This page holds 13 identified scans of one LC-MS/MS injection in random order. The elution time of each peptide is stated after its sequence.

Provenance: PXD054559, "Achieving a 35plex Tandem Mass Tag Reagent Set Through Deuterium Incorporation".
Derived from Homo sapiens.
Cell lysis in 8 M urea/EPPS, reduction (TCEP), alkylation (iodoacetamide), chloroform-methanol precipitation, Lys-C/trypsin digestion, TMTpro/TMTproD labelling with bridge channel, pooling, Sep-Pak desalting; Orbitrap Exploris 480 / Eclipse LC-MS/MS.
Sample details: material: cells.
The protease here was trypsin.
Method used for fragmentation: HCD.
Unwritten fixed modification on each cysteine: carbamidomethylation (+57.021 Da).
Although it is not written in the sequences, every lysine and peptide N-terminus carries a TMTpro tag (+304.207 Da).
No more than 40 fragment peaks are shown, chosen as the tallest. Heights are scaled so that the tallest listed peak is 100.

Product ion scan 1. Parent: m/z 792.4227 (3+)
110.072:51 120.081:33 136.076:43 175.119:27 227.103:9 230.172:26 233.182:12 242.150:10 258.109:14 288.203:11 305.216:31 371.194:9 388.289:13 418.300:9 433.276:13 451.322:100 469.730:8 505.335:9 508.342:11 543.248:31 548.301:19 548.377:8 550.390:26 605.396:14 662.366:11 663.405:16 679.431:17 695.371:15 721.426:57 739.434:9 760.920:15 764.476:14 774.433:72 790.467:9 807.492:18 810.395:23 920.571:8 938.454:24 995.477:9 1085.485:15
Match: QDFDQM(ox)LQEIQEVK [0.99]
Interpreted peaks:
451.322: y1+
774.433: y10-H2O++
120.081: immonium F
305.216: cleaved tag
550.390: y2+
938.454: b5+
810.395: b4+
548.301: b2+
807.492: y4+
679.431: y3+
1085.485: b6+
695.371: b3+
258.109: int(QE)
433.276: b1+
242.150: int(LQ)
371.194: int(LQE)
790.467: y4-NH3+
920.571: y5+
Retention time: 69.3 min

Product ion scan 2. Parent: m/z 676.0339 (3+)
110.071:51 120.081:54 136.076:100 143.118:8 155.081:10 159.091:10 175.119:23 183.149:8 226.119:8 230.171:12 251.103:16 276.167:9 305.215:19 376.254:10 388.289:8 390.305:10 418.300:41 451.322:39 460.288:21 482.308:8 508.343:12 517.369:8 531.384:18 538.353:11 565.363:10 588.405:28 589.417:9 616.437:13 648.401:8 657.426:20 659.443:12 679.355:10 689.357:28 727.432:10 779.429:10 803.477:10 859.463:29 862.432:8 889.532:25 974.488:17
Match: LLGSVDYDGINDAITR [0.99]
Interpreted peaks:
136.076: immonium Y
418.300: b1+
859.463: y8+
689.357: y6+
588.405: b3+
889.532: b6+
175.119: y1+
460.288: y4+
657.426: b4-H2O+
305.215: cleaved tag
531.384: b2+
974.488: y9+
390.305: a1+
276.167: y2+
Retention time: 75.6 min

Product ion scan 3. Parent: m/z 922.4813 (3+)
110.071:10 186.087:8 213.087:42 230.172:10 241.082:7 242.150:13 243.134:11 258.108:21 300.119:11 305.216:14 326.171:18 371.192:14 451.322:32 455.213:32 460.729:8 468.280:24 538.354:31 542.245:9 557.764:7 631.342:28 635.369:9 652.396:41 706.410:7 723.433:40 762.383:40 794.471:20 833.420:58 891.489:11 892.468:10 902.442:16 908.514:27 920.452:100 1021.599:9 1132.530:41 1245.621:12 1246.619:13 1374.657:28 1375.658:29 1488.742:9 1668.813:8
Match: YYMASPDLEIQEINAANSK [0.99]
Interpreted peaks:
920.452: b5+
833.420: b4+
213.087: int(PD)
1132.530: b7+
652.396: y3+
723.433: y4+
762.383: b3+
455.213: int(PDLE)
451.322: y1+
538.354: y2+
1375.658: b9+ M+1
1374.657: b9+
631.342: b2+
908.514: y6+
468.280: b1+
258.108: int(QE)
794.471: y5+
326.171: int(PDL)
902.442: b5-H2O+
371.192: int(EIQ)
305.216: cleaved tag
242.150: int(IQ)
1246.619: b8+ M+1
1245.621: b8+
243.134: int(LE)
300.119: int(SPD)
891.489: y6-NH3+
1021.599: y7+
635.369: y3-NH3+
186.087: int(NA)
706.410: y4-NH3+
Retention time: 75.9 min

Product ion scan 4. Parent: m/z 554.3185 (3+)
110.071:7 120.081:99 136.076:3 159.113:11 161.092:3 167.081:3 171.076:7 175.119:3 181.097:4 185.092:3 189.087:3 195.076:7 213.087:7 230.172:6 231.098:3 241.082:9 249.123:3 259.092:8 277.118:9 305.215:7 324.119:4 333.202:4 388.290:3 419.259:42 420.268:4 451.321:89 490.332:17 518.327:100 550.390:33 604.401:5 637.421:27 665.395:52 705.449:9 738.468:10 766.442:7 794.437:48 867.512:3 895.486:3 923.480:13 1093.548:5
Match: NVFEETSVK [0.99]
Interpreted peaks:
518.327: b2+
120.081: immonium F
451.321: y1+
665.395: b3+
794.437: b4+
419.259: b1+
550.390: y2+
637.421: y3+
490.332: a2+
923.480: b5+
738.468: y4+
277.118: int(FE)
241.082: int(EE-H2O)
259.092: int(EE)
305.215: cleaved tag
171.076: int(TS-H2O)
766.442: a4+
213.087: int(ET-H2O)
1093.548: b7-H2O+
161.092: int(TS-CO)
249.123: int(FE-CO)
231.098: int(ET)
895.486: a5+
189.087: int(TS)
867.512: y5+
Retention time: 45.7 min

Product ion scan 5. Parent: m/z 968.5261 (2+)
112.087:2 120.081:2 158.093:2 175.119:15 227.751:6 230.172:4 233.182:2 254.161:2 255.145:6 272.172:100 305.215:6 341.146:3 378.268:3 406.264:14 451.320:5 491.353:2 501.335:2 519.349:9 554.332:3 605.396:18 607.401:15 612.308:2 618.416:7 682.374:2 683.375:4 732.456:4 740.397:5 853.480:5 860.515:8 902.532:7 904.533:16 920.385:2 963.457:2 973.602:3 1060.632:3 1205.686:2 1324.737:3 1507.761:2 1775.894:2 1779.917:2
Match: TIVNQISYTPQDPR [0.99]
Interpreted peaks:
272.172: y2+
175.119: y1+
406.264: b1+
519.349: b2+
860.515: b5+
618.416: b3+
255.145: y2-NH3+
305.215: cleaved tag
732.456: b4+
973.602: b6+
1060.632: b7+
378.268: a1+
341.146: int(PQD)
1324.737: b9+
491.353: a2+
612.308: y5+
963.457: y8+
1205.686: b8-H2O+
254.161: y2-H2O+
112.087: immonium R-NH3
501.335: b2-H2O+
158.093: y1-NH3+
Retention time: 45.3 min

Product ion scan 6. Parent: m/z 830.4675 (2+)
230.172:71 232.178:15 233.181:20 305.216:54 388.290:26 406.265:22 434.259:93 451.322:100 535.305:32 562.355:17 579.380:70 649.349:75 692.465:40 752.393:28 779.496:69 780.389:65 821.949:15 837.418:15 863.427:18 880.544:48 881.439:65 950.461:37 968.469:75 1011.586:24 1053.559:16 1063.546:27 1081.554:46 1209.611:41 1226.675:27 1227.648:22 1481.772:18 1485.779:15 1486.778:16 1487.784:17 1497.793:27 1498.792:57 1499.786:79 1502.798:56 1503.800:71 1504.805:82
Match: ETNMTSLQK [0.99]
Interpreted peaks:
451.322: y1+
434.259: b1+
968.469: b6+
649.349: b3+
579.380: y2+
779.496: y4+
780.389: b4+
881.439: b5+
305.216: cleaved tag
880.544: y5+
1081.554: b7+
1209.611: b8+
692.465: y3+
950.461: b6-H2O+
535.305: b2+
752.393: a4+
1063.546: b7-H2O+
1226.675: y8+
1011.586: y6+
406.265: a1+
863.427: b5-H2O+
562.355: y2-NH3+
1053.559: a7+
821.949: parent-NH3++
Retention time: 29.7 min

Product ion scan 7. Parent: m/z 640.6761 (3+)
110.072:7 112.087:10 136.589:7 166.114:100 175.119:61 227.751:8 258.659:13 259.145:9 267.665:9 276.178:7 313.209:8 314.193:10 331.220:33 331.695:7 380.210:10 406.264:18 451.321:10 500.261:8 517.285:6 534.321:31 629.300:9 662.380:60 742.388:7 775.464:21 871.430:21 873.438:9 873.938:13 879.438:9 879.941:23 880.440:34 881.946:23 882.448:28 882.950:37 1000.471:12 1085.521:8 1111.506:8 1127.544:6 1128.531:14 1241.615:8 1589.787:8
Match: TQQIQEELEADRR [0.99]
Interpreted peaks:
166.114: y2++
175.119: y1+
662.380: b3+
331.220: y2+
534.321: b2+
775.464: b4+
871.430: y7-NH3+
406.264: b1+
1128.531: y9-NH3+
1000.471: y8-NH3+
314.193: y2-NH3+
112.087: immonium R-NH3
380.210: y6++
629.300: y5-NH3+
259.145: y4++
1589.787: b11+
500.261: y4-NH3+
313.209: y2-H2O+
1241.615: y10-NH3+
742.388: y6-NH3+
1127.544: y9-H2O+
517.285: y4+
Retention time: 29.7 min

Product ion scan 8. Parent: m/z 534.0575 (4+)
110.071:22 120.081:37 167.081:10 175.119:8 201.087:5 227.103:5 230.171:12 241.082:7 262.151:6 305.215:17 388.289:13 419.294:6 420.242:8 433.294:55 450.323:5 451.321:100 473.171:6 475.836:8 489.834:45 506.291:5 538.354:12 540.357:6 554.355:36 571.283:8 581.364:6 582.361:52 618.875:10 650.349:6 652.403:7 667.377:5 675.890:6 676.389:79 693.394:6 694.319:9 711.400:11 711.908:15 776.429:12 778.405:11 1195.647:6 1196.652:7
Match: QKLEEDAEMK [0.99]
Interpreted peaks:
451.321: y1+
676.389: b6++
433.294: b2++
582.361: y2+
489.834: b3++
554.355: b4++
305.215: cleaved tag
711.908: b7++
776.429: b8++
711.400: y3+
618.875: b5++
693.394: y3-H2O+
201.087: int(AE)
Retention time: 34.7 min

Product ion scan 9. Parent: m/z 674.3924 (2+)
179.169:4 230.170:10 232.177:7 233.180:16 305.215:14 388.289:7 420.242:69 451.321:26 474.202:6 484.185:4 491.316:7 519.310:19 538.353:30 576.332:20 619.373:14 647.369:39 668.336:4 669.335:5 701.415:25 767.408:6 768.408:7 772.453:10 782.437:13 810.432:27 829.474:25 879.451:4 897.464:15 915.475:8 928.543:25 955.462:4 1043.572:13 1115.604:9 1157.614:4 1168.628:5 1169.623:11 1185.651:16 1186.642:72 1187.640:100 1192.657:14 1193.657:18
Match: DVGAYSK [0.99]
Interpreted peaks:
420.242: b1+
647.369: b4+
538.353: y2+
810.432: b5+
451.321: y1+
829.474: y5+
701.415: y3+
928.543: y6+
576.332: b3+
519.310: b2+
897.464: b6+
305.215: cleaved tag
619.373: a4+
782.437: a5+
772.453: y4+
491.316: a2+
879.451: b6-H2O+
Retention time: 21.4 min

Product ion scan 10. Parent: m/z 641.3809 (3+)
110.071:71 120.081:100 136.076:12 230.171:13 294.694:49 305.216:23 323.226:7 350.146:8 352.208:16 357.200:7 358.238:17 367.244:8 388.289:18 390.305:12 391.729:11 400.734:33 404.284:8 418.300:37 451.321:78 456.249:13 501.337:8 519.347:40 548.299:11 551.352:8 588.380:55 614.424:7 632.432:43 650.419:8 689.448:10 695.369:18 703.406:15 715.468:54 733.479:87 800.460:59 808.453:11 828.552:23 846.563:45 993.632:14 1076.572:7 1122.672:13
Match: ITLTLFEPDHK [0.99]
Interpreted peaks:
120.081: immonium F
733.479: b4+
451.321: y1+
110.071: immonium H
800.460: y4+
588.380: y2+
715.468: b4-H2O+
294.694: y2++
846.563: b5+
632.432: b3+
519.347: b2+
418.300: b1+
400.734: y4++
828.552: b5-H2O+
305.216: cleaved tag
352.208: y3++
703.406: y3+
993.632: b6+
1122.672: b7+
456.249: y5-H2O++
390.305: a1+
391.729: y4-H2O++
501.337: b2-H2O+
350.146: int(PDH)
1076.572: y6+
614.424: b3-H2O+
Retention time: 78.4 min

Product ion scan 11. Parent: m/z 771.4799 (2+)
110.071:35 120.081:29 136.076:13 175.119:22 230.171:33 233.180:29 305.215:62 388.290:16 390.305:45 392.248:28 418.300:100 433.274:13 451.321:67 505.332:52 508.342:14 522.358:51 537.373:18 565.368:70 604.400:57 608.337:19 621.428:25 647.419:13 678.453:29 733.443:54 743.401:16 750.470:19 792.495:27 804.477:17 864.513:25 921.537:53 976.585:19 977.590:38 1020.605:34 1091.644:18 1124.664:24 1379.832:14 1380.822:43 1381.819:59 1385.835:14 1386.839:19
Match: LFLNEVAK [0.99]
Interpreted peaks:
418.300: b1+
565.368: b2+
451.321: y1+
305.215: cleaved tag
604.400: y3-NH3+
733.443: y4-NH3+
921.537: b5+
505.332: y2-NH3+
522.358: y2+
390.305: a1+
977.590: y6+
1020.605: b6+
120.081: immonium F
678.453: b3+
792.495: b4+
864.513: y5+
621.428: y3+
1124.664: y7+
750.470: y4+
1091.644: b7+
537.373: a2+
Retention time: 68.6 min

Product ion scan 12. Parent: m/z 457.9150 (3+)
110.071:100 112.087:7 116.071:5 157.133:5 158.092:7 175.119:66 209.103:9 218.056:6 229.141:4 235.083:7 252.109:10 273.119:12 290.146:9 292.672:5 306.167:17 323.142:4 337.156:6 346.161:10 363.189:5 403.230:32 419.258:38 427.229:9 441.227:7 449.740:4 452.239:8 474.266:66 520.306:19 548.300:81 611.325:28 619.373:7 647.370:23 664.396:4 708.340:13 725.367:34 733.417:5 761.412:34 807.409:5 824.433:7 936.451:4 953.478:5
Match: NEVNHAIDR [0.99]
Interpreted peaks:
110.071: immonium H
548.300: b2+
474.266: y4+
175.119: y1+
419.258: b1+
725.367: y6+
761.412: b4+
403.230: y3+
611.325: y5+
647.370: b3+
520.306: a2+
306.167: y5++
708.340: y6-NH3+
273.119: y2-NH3+
252.109: int(NH)
209.103: int(HA)
290.146: y2+
452.239: parent-NH3+++
824.433: y7+
158.092: y1-NH3+
441.227: b5-NH3++
112.087: immonium R-NH3
619.373: a3+
733.417: a4+
953.478: y8+
807.409: y7-NH3+
363.189: y6++
936.451: y8-NH3+
449.740: b5++
Retention time: 11.4 min

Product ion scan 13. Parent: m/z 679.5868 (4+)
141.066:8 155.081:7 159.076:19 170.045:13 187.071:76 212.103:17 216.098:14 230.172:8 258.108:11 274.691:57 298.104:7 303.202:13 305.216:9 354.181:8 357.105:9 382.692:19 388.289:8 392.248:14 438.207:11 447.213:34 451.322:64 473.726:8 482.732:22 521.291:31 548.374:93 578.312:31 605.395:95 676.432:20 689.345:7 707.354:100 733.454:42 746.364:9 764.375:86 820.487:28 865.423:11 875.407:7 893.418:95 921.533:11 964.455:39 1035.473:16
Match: SEGEGEAASADDGSLNTSGAGPK [0.99]
Interpreted peaks:
707.354: b4+
605.395: y3+
893.418: b6+
548.374: y2+
764.375: b5+
187.071: int(EG)
451.322: y1+
274.691: y2++
733.454: y5+
964.455: b7+
521.291: b2+
578.312: b3+
820.487: y6+
676.432: y4+
159.076: int(AS)
392.248: b1+
216.098: int(NT)
303.202: y3++
921.533: y7+
258.108: int(GEA)
865.423: a6+
305.216: cleaved tag
746.364: b5-H2O+
141.066: int(AS-H2O)
689.345: b4-H2O+
875.407: b6-H2O+
155.081: int(GP)
Retention time: 23.5 min